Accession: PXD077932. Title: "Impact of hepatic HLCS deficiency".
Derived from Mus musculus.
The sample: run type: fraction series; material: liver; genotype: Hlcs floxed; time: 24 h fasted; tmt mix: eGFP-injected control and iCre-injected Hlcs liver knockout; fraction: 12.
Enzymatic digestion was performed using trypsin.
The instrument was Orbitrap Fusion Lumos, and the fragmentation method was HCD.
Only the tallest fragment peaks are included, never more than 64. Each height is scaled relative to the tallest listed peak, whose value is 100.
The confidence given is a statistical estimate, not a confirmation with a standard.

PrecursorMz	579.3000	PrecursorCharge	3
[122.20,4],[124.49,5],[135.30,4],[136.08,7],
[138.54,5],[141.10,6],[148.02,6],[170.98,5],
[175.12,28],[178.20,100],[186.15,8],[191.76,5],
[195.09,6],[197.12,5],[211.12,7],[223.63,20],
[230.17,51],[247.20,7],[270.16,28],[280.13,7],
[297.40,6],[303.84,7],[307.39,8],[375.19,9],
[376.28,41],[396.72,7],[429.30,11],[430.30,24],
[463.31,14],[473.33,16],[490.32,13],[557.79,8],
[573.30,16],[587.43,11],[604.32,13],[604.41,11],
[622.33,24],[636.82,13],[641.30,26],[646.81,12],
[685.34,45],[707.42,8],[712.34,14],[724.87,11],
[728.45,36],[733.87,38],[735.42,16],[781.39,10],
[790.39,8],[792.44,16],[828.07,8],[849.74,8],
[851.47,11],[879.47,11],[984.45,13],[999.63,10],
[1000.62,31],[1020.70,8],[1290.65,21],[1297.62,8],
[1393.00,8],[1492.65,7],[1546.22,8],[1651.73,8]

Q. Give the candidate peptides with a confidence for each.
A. (+42.01)-ARPPASLGSQAPDRDR (99%)

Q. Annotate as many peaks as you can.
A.
175.12 y1
223.63 y3^2
557.79 y10^2
636.82 y12^2
685.34 y13^2
733.87 y14^2
270.16 b2
622.33 b6
735.42 b7
792.44 b8
396.72 b8^2
879.47 b9
1290.65 b13
781.39 b15^2
641.30 y5-NH3
712.34 y6-NH3
984.45 y9-NH3
724.87 y14-H2O^2
604.32 b6-H2O
707.42 a7
851.47 a9
573.30 p-H2O^3

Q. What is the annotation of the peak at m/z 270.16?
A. m/z 270.16 represents b2, namely the first 2 residues (AR), charge 1+.

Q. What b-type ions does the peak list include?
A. b2, b6, b7, b8, b9, b13 and b15.

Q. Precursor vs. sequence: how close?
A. Theory gives m/z 579.2993; the error is then +1.2 ppm.

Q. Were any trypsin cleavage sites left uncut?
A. Cleavage did not occur after R14; the total is 1.